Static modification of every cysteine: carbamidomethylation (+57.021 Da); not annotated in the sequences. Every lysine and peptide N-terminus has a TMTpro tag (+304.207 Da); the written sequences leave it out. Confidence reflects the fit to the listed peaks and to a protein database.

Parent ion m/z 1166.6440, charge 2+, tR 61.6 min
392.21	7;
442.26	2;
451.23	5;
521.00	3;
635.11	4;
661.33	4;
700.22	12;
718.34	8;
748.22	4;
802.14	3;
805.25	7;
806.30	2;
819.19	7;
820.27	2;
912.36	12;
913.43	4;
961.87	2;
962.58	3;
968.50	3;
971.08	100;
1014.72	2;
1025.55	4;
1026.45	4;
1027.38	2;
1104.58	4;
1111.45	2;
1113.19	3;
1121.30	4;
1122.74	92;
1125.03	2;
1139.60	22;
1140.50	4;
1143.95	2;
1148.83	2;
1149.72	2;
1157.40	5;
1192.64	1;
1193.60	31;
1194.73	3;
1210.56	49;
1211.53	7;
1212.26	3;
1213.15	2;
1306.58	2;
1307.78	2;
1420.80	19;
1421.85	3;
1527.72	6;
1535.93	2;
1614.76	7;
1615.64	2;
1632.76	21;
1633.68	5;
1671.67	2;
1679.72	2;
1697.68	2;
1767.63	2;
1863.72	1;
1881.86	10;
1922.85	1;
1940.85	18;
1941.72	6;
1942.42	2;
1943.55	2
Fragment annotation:
* 392.21 = b1
* 451.23 = y1
* 661.33 = y3
* 700.22 = b4
* 718.34 = y4
* 912.36 = b6
* 913.43 = b6 isotope
* 968.50 = y6
* 971.08 = y16^2
* 1025.55 = y7
* 1026.45 = b7
* 1027.38 = b7 isotope
* 1104.58 = y8-H2O
* 1122.74 = y8
* 1139.60 = b8
* 1140.50 = b8 isotope
* 1192.64 = b9-H2O
* 1193.60 = y9
* 1194.73 = y9 isotope
* 1210.56 = b9
* 1211.53 = b9 isotope
* 1306.58 = y10
* 1420.80 = y11
* 1421.85 = y11 isotope
* 1527.72 = b12
* 1632.76 = y13
* 1633.68 = y13 isotope
* 1671.67 = b14
* 1881.86 = b16
* 1940.85 = y16
* 1941.72 = y16 isotope
Top candidate: SPPNPDNIAPGYSGPLK, probability 0.99
Elemental formula: C93[13C]14H168N22[15N]4O31 | Precursor error: +0.6 ppm | Explained intensity: 84% | Bonds covered: 12 of 16 | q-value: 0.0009 | From protein: Myozenin-2 (MYOZ2, Q9NPC6) | Stretches of unproven order: P2-N4, P5-D6, P15-L16

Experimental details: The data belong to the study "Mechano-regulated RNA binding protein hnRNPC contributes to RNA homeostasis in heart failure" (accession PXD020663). The specimen is from Homo sapiens. Protein cleavage by trypsin. Fragmentation was carried out by CID, with Orbitrap Fusion Lumos as the instrument. Fragments were measured at unit resolution, so match them within 0.5 m/z.